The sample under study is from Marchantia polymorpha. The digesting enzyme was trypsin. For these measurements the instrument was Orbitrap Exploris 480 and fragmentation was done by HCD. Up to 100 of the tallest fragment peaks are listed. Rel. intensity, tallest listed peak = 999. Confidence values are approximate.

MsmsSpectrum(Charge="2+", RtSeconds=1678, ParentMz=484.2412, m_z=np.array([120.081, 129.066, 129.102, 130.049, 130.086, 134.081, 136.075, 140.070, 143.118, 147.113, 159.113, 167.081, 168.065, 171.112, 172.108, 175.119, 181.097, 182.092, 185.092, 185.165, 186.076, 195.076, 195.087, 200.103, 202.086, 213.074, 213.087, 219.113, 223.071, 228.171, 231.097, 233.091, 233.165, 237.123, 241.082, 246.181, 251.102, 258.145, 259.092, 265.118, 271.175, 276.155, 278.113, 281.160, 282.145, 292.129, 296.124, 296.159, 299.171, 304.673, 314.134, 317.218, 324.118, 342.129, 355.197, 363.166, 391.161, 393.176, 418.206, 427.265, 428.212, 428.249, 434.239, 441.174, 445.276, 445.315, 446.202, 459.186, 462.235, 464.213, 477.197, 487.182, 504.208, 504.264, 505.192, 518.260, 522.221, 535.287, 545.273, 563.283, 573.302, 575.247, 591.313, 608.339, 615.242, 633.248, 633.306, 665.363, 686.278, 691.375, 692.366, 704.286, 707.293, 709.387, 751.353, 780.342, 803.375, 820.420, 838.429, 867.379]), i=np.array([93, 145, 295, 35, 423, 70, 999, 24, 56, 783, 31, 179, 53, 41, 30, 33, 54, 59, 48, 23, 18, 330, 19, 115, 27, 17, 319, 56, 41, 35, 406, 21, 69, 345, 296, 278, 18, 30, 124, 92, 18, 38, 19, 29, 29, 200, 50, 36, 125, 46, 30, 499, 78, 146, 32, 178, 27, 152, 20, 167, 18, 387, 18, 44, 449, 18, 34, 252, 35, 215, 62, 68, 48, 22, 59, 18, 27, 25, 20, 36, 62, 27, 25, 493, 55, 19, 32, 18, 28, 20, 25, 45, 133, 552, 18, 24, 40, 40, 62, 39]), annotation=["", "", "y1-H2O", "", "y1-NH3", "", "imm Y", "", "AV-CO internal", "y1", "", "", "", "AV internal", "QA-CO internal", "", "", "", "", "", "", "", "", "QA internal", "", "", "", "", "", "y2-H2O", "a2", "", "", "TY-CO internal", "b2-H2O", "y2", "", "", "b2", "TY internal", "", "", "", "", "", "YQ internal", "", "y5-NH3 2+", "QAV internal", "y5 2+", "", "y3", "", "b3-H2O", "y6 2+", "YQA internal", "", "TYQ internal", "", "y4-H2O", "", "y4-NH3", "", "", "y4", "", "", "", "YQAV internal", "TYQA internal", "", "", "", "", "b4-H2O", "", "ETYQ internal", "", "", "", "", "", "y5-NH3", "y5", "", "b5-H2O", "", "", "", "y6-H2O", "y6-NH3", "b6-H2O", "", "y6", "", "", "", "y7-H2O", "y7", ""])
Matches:
1. EETYQAVK, probability 99%
Formula: C42H66N10O16
Calculated monoisotopic mass: 966.4658 Da
Intensity explained: 72%
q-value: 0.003
From protein: Dolichyl-diphosphooligosaccharide--protein glycosyltransferase subunit 2 (AXG93_3105s1190, A0A176WLM7)
Protein's organism: Marchantia polymorpha
Neutral mass: 966.468 Da
Specificity: one end was not made by the enzyme
Order not fixed by the main ion series: none